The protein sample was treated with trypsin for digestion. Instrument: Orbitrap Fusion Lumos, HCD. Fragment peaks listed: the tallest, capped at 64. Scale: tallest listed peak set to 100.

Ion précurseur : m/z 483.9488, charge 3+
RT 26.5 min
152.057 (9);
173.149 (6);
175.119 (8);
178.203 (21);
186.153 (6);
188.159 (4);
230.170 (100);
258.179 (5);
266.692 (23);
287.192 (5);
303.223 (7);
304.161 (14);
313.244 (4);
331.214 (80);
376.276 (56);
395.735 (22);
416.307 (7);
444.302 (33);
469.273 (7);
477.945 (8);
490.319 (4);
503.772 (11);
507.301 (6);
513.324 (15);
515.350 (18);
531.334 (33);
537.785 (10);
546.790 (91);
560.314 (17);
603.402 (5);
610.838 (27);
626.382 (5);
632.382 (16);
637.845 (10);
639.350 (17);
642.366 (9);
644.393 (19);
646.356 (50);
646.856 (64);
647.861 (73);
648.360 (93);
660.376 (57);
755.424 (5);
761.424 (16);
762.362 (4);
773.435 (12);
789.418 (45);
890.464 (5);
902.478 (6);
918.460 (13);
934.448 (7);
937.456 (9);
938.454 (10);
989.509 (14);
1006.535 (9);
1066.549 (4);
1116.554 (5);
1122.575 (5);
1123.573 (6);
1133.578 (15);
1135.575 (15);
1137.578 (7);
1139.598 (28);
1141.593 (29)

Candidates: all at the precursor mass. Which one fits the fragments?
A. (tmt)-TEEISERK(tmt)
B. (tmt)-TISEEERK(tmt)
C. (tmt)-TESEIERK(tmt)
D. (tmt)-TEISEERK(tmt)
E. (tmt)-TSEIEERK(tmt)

B ((tmt)-TISEEERK(tmt)).

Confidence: 0.95
Peaks accounted for: cleaved tag 230.170, y2-NH3^2 258.179, y2^2 266.692, a1 303.223, b1 331.214, y1 376.276, y4^2 395.735, a2 416.307, b2 444.302, prec-H2O^3 477.945, y6^2 503.772, b3-H2O 513.324, y2-NH3 515.350, b3 531.334, b7^2 537.785, y7^2 560.314, a4 632.382, b4-H2O 642.366, y3-NH3 644.393, b4 660.376, a5 761.424, y4-NH3 773.435, b5 789.418, a6 890.464, y5-NH3 902.478, b6 918.460, y6-NH3 989.509, y6 1006.535